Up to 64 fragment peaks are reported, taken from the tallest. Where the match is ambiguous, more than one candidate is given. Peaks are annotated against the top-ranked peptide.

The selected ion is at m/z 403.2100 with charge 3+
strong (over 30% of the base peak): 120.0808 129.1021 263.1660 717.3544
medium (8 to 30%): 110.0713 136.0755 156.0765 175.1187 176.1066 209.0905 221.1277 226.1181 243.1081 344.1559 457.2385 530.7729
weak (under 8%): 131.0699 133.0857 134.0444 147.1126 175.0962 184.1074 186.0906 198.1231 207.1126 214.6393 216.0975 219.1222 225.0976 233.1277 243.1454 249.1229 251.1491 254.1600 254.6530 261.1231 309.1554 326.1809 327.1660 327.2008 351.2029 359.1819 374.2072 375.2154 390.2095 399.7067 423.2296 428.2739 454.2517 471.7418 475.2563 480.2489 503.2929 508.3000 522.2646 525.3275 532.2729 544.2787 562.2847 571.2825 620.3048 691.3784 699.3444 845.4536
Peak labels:
y1+ +H	156.0765
y2+ +S	243.1081
y3+ +T	344.1559
y4+ +L	457.2385
y5+ +Y	620.3048
y6+ +P	717.3544
y6++	359.1819
y7+ +K	845.4536
y7++	423.2296
y8++ +N	480.2489
y9++ +T	530.7729
b2+ +FT	249.1229
y2-H2O+	225.0976
y6-H2O+	699.3444
y8-NH3++	471.7418
y9-NH3++	522.2646
b5-NH3+	571.2825
a2+	221.1277
internal TN	216.0975
internal PY-CO	233.1277
internal NK	243.1454
internal PY	261.1231
internal PYL	374.2072
internal PYLT	475.2563
internal PYLTS	562.2847
imm. H	110.0713
imm. F	120.0808
imm. Y	136.0755
Peptide: FTNKPYLTSH
Match confidence: almost certain, 99%
Other contenders: none
Monoisotopic mass: 1206.6033 Da
Protein: DNA-binding protein REPIN1 (REPIN1, Q9BWE0)
Location: 273-282
Observed mass: 1206.608 Da
Order taken from the database: none

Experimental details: Material from Homo sapiens was analysed. Spectra were acquired by HCD fragmentation.